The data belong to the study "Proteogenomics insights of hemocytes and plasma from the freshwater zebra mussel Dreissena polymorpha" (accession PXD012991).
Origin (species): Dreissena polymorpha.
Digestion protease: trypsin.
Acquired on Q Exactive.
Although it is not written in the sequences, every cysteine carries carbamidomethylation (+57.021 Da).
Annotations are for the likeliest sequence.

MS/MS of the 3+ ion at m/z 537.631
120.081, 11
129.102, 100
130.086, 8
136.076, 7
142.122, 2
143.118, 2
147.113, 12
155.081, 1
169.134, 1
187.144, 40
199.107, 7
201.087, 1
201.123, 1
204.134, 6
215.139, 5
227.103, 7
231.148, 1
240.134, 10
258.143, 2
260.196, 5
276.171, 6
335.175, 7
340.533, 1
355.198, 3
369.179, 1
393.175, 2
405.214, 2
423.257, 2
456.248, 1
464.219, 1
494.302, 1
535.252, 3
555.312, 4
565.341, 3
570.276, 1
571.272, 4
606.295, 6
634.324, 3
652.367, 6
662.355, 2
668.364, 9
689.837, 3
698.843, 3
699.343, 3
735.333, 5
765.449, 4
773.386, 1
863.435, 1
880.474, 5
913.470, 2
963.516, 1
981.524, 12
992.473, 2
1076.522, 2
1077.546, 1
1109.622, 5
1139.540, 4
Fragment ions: 147.113 (y1), 260.196 (y2), 423.257 (y3), 494.302 (y4), 565.341 (y5), 652.367 (y6), 765.449 (y7), 880.474 (y8), 981.524 (y9), 1109.622 (y10), 555.312 (y10++), 668.364 (y12++), 276.171 (b2), 129.102 (y1-H2O), 130.086 (y1-NH3), 963.516 (y9-H2O), 355.198 (int. KPE), 393.175 (int. SAAY), 456.248 (int. PEKT), 571.272 (int. PEKTD), 120.081 (imm. F), 136.076 (imm. Y)
Proposed peptide: FKPEKTDLSAAYIK
Match confidence: 0.99
Close rivals: none
Formula: C75H119N17O22
Intensity explained: 59%
Bonds covered: 11 of 13
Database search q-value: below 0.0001
Protein: Protein disulfide-isomerase (DPMN_032325, A0A9D4M3R1)
Taxon: Dreissena polymorpha
Observed mass: 1609.871 Da
Stretches of unproven order: F1-K2, P3-E4
Probable co-eluting peptide: TIEKFEKEAAEMGK, 3+, precursor 537.61. Ions: 204.134 (y2), 215.139 (b2), 335.175 (y3), 464.219 (y4), 535.252 (y5), 606.295 (y6), 735.333 (y7), 992.473 (y9), 1139.540 (y10)